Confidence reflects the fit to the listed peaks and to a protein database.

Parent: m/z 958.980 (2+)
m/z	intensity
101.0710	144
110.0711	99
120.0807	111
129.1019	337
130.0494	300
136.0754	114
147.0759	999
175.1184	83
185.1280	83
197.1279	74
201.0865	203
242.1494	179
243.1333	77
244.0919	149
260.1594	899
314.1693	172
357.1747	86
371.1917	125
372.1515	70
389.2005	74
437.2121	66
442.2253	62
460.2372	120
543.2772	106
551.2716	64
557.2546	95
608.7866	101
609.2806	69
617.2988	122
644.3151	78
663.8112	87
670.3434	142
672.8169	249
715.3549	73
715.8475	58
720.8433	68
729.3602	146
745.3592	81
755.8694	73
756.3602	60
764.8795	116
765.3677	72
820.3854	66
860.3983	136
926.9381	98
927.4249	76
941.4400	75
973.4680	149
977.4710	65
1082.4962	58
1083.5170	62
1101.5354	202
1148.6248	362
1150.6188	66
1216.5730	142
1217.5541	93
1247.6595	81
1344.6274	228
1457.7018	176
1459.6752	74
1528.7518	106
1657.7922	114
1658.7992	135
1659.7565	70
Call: KLDGETTDLQDQIAELQ [0.99]
Modifications: none | Elemental formula: C80H133N21O33 | Calculated mass: 1915.9375 Da | Explained intensity: 72% | Cleavages seen: 12 of 16 | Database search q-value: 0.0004 | Measured neutral mass: 1915.945 Da | Order not shown by the fragments: K1-E5
Fragment assignments:
101.0710	144	immonium Q
110.0711	99	unassigned
120.0807	111	unassigned
129.1019	337	unassigned
130.0494	300	y1-NH3
136.0754	114	unassigned
147.0759	999	y1
175.1184	83	unassigned
185.1280	83	IA internal
197.1279	74	unassigned
201.0865	203	AE internal
242.1494	179	y2-H2O
243.1333	77	y2-NH3
244.0919	149	QD internal
260.1594	899	y2
314.1693	172	IAE internal
357.1747	86	DLQ internal
371.1917	125	y3-H2O
372.1515	70	QDQ internal
389.2005	74	y3
437.2121	66	unassigned
442.2253	62	y4-H2O
460.2372	120	y4
543.2772	106	b5
551.2716	64	b10++
557.2546	95	unassigned
608.7866	101	b11++
609.2806	69	unassigned
617.2988	122	unassigned
644.3151	78	b6
663.8112	87	b12-H2O++
670.3434	142	unassigned
672.8169	249	b12++
715.3549	73	unassigned
715.8475	58	unassigned
720.8433	68	b13-NH3++
729.3602	146	b13++
745.3592	81	b7
755.8694	73	b14-H2O++
756.3602	60	b14-NH3++
764.8795	116	b14++
765.3677	72	unassigned
820.3854	66	b15-H2O++
860.3983	136	b8
926.9381	98	unassigned
927.4249	76	y8-NH3
941.4400	75	unassigned
973.4680	149	b9
977.4710	65	unassigned
1082.4962	58	unassigned
1083.5170	62	b10-H2O
1101.5354	202	b10
1148.6248	362	unassigned
1150.6188	66	unassigned
1216.5730	142	b11
1217.5541	93	unassigned
1247.6595	81	unassigned
1344.6274	228	b12
1457.7018	176	b13
1459.6752	74	unassigned
1528.7518	106	b14
1657.7922	114	b15
1658.7992	135	b15 iso1
1659.7565	70	unassigned

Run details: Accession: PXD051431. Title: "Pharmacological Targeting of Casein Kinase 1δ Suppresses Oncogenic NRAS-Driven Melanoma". Organism(s): Homo sapiens. Experimental condition: material: cells; treatment: bait: FLAG-S-USP46; extract: tandem affinity purification (anti-FLAG then S-protein). Proteins were proteolysed with trypsin. How were the spectra acquired? On Q Exactive, using HCD.